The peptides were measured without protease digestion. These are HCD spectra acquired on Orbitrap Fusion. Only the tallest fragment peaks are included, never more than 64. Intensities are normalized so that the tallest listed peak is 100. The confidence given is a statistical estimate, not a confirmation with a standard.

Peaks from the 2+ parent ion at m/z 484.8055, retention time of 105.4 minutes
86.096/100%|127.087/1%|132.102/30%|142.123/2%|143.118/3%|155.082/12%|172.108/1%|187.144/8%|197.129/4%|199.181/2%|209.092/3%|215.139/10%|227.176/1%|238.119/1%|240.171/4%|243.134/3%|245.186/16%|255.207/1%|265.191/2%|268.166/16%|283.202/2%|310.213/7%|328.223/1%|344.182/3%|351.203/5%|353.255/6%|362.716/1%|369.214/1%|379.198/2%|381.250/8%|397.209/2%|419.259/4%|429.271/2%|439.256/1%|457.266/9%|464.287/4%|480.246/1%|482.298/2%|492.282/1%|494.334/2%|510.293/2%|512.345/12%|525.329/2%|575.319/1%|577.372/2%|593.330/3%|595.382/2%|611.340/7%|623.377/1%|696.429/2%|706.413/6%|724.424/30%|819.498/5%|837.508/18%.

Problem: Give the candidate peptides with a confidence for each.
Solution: ITIEPGLLL
Estimated probability: 99%
Also possible: none

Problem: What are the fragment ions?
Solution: 86.10: Imm-L/I, 127.09: int PG-CO, 132.10: y1, 155.08: int PG, 187.14: a2, 197.13: b2-H2O, 215.14: b2, 227.18: y2-H2O, 243.13: int IE, 245.19: y2, 268.17: int PGL, 310.21: b3-H2O, 328.22: b3, 344.18: int TIE, 381.25: int PGLL, 397.21: int IEPG, 429.27: a4, 439.26: b4-H2O, 457.27: b4, 512.35: y5, 593.33: b6-H2O, 611.34: b6, 623.38: y6-H2O, 696.43: a7, 706.41: b7-H2O, 724.42: b7, 819.50: b8-H2O, 837.51: b8